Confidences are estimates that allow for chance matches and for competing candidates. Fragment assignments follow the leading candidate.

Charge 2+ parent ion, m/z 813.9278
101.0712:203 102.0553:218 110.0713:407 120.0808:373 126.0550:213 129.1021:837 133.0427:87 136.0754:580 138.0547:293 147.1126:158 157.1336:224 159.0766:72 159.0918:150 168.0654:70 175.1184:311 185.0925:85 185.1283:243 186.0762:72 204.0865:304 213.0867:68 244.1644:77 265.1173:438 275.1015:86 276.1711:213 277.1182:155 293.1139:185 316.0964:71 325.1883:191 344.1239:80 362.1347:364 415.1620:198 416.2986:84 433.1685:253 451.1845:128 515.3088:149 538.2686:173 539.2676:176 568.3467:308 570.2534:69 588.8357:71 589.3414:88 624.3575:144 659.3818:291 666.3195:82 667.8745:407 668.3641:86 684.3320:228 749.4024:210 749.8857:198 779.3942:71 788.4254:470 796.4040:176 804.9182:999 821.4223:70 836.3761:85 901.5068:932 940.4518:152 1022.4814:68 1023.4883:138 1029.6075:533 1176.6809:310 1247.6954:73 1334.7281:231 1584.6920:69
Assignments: y_1 +K 147.1126, y_3 +RL 416.2986, y_5 +NE 659.3818, y_6 +E 788.4254, y_7 +L 901.5068, y_8 +K 1029.6075, y_8++ 515.3088, y_9 +F 1176.6809, y_9++ 588.8357, y_10 +A 1247.6954, y_10++ 624.3575, y_11 +S 1334.7281, y_11++ 667.8745, y_12++ +Y 749.4024, b_2 +EY 293.1139, b_4 +SA 451.1845, b_11++ 684.3320, y_1-H2O 129.1021, b_2-H2O 275.1015, b_3-H2O 362.1347, b_4-H2O 433.1685, b_7-H2O 821.4223, a_1 102.0553, a_2 265.1173, p-H2O++ 804.9182, internal SA 159.0766, internal FK 276.1711, imm. F 120.0808, imm. Y 136.0754, y_9++ isotope 589.3414
Sequences that fit: {"EYSAFKLENERLK": 0.99}
Modifications: none
Calculated monoisotopic mass: 1625.8413 Da
Share of listed intensity explained: 63%

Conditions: The biological material was derived from Homo sapiens. Conditions of this sample: material: ejaculated spermatozoa. Fragmentation | HCD.